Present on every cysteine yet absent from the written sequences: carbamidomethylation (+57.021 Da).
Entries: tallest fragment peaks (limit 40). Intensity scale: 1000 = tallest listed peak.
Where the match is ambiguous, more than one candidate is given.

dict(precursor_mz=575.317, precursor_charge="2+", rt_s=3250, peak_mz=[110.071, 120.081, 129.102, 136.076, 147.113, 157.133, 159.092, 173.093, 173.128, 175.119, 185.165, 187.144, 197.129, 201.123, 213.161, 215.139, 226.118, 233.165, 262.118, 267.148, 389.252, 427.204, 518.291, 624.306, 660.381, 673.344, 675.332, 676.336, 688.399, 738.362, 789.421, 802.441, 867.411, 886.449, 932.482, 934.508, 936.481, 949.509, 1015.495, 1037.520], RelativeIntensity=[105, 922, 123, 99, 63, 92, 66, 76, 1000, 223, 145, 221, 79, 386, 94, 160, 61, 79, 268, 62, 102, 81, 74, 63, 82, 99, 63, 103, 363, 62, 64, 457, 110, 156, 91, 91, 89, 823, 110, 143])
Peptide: SIFNLGEITR, probability 99%
Explained intensity: 62%
Bonds covered: 6 of 9
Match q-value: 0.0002
Residues whose order the peaks leave open: S1-I2, L5-G6, I8-T9
Ion assignments: {"y1": 175.12, "y3": 389.25, "y4": 518.29, "y6": 688.40, "y7": 802.44, "y8": 949.51, "b2": 201.12, "y8-NH3": 932.48, "a2": 173.13, "int FN": 262.12, "F immonium": 120.08}
Likely also present: LTAEFFEGGVFVHDR, 3+, precursor 575.29. Ions: b2 215.14, y3 427.20, y5 673.34, y8 886.45, y9 1015.50

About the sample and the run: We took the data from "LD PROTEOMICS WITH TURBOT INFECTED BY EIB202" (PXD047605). Sample source (organism): Scophthalmus maximus. Conditions of this sample: material: liver lipid droplets; time: 48 hours post-injection; treatment: PBS injection (control). Cleavage enzyme: trypsin. Spectra were recorded on Q Exactive HF using HCD fragmentation.